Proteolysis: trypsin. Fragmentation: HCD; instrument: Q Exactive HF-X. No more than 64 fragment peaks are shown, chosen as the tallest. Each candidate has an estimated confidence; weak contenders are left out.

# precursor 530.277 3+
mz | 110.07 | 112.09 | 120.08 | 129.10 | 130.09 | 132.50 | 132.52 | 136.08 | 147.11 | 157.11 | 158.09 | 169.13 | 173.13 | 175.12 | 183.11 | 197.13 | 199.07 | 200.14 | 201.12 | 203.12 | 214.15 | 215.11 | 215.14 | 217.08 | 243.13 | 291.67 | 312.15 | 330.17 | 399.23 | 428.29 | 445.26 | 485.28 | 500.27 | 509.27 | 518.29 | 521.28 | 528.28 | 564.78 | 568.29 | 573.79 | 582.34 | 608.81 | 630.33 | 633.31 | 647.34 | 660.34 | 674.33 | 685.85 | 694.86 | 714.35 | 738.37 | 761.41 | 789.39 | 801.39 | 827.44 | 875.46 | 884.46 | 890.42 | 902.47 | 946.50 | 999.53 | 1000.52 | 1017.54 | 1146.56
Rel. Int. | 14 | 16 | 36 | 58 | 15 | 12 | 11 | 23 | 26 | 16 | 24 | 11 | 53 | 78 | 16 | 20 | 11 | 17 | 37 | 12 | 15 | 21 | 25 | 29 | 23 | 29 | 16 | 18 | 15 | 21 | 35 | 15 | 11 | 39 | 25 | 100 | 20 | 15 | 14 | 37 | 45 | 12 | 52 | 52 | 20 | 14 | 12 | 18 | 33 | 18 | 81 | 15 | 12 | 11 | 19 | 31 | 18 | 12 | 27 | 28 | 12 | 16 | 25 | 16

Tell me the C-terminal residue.
R, that is, arginine.

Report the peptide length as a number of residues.
Residues: 14.

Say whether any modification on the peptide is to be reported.
No, nothing to report.

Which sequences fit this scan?
LSELEAANKDLTER (confidence 99%)

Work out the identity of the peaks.
* 738.37 = y13²⁺
* 175.12 = y1
* 173.13 = a2
* 630.33 = y11²⁺
* 509.27 = y9²⁺
* 201.12 = b2
* 573.79 = y10²⁺
* 694.86 = y12²⁺
* 875.46 = y7
* 217.08 = int SE
* 946.50 = y8
* 1017.54 = y9
* 518.29 = y4
* 215.14 = int LT
* 158.09 = y1-NH3
* 243.13 = int EL
* 197.13 = int LT-H2O
* 330.17 = b3
* 685.85 = y12-H2O²⁺
* 312.15 = b3-H2O
* 112.09 = immonium R-NH3
* 157.11 = y1-H2O
* 183.11 = b2-H2O
* 761.41 = y6
* 564.78 = y10-H2O²⁺
* 999.53 = y9-H2O
* 500.27 = y9-H2O²⁺
* 199.07 = int SE-H2O
Likely interfering peptide: RLEEWLGR, charge 2, m/z 529.79; its peaks: b4 528.28, y5 660.34, b5 714.35, y6 789.39, b6 827.44, b7 884.46, y7 902.47